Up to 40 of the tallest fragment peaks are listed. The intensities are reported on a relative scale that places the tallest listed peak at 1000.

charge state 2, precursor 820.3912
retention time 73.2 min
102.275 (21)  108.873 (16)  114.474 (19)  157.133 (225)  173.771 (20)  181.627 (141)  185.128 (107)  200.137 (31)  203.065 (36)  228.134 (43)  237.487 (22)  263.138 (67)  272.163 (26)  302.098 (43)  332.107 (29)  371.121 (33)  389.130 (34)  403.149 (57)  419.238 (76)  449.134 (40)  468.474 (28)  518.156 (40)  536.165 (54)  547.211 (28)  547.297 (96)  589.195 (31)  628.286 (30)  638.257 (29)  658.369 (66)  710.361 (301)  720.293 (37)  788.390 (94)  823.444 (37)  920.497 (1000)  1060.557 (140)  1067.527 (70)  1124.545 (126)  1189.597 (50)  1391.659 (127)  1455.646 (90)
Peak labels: 263.138 y2 +PF, 419.238 y3 +R, 547.297 y4 +Q, 710.361 y5 +Y, 823.444 y6 +I, 920.497 y7 +P, 1067.527 y8 +M[+15.9949], 1124.545 y9 +G, 1455.646 y12 +SDE, 185.128 b2 +AI, 272.163 b3 +S, 720.293 b7, 1060.557 y9-CH4SO, 1189.597 y10-CH4SO, 1391.659 y12-CH4SO, 157.133 a2, 788.390 precursor-CH4SO++, 203.065 int. SD, 302.098 int. DEG, 332.107 int. SDE, 389.130 int. SDEG, 449.134 int. DEGM[+15.9949], 658.369 int. PIYQR
Sequences that fit:
1. AISDEGM[+15.9949]PIYQRPF 99%
PTMs: oxidation on M7
Calculated mass: 1638.7712 Da
Mass error: -2.0 ppm
Share of listed intensity explained: 82%
Backbone bonds with an ion: 10 of 13
Order not shown by the fragments: A1-I2, D4-E5, P13-F14

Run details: Source organism: Arabidopsis thaliana. Conditions of this sample: genotype: DCS1 overexpression (YFP tag); treatment: immunoprecipitation bait DCS1 (YFP tag). Proteins were digested with trypsin. Recorded with HCD fragmentation (instrument: Orbitrap Fusion).